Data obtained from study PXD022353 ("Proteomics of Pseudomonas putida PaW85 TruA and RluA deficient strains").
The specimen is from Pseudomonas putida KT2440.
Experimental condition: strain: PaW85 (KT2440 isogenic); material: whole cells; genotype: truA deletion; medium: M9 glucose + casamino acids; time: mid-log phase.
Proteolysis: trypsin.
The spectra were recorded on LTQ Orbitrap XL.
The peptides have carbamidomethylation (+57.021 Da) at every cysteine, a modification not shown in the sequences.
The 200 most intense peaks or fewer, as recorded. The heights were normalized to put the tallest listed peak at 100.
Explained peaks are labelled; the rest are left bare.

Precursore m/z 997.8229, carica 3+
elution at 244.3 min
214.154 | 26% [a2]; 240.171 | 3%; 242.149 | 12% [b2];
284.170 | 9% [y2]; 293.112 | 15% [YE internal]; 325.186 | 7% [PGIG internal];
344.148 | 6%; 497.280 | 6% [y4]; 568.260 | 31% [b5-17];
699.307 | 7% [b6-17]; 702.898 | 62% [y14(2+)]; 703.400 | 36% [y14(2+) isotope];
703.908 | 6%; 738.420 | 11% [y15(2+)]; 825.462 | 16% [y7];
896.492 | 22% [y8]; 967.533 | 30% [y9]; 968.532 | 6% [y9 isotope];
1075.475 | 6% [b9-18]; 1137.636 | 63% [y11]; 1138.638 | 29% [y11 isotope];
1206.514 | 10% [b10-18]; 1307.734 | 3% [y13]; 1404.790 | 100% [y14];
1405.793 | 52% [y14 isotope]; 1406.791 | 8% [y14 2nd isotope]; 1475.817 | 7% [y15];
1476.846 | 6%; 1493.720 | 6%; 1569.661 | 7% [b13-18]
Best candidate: QLIDDMFETMYEAPGIGLAATQVNVHK (fairly confident, 90%)
Calculated mass: 2990.4518 Da | Precursor error: -1.6 ppm | Bond coverage: 10 of 26 | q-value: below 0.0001 | Organism: Pseudomonas putida